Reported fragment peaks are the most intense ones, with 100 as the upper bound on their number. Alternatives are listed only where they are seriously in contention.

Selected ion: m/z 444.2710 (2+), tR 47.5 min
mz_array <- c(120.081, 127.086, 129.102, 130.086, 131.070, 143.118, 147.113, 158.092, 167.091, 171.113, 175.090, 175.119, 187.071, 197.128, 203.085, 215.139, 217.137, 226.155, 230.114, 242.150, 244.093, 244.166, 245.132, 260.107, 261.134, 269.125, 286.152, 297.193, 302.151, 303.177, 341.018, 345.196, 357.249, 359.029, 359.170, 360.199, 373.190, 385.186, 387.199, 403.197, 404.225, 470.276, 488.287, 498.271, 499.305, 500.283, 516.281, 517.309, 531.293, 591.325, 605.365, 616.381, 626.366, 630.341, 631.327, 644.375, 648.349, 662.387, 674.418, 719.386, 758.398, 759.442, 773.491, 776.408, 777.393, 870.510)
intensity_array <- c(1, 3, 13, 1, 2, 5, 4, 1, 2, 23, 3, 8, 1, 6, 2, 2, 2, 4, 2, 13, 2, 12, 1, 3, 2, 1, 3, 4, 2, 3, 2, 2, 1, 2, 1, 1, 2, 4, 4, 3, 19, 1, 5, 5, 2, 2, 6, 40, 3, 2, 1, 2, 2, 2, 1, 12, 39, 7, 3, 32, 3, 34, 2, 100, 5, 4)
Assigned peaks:
147.113: y1 +K
244.166: y2 +P
357.249: y3 +L
605.365: y5 +FT
662.387: y6 +G
759.442: y7 +P
226.155: b2 +KP
531.293: b5 +GFT
644.375: b6 +L
129.102: y1-H2O
130.086: y1-NH3
626.366: b6-H2O
616.381: a6
120.081: Imm-F
Putative peptide: KPGFTLPK
Assignment confidence: 99%
Alternatives: nothing close
Calculated monoisotopic mass: 886.5276 Da | Precursor mass error: -0.2 ppm | Matched intensity: 20% | Neutral mass: 886.527 Da

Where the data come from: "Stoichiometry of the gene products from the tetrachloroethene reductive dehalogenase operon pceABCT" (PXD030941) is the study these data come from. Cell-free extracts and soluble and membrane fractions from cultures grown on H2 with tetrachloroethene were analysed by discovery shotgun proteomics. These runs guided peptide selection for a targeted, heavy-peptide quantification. Enzyme used for proteolysis: trypsin. Mass spectrometer used: Orbitrap Exploris 480.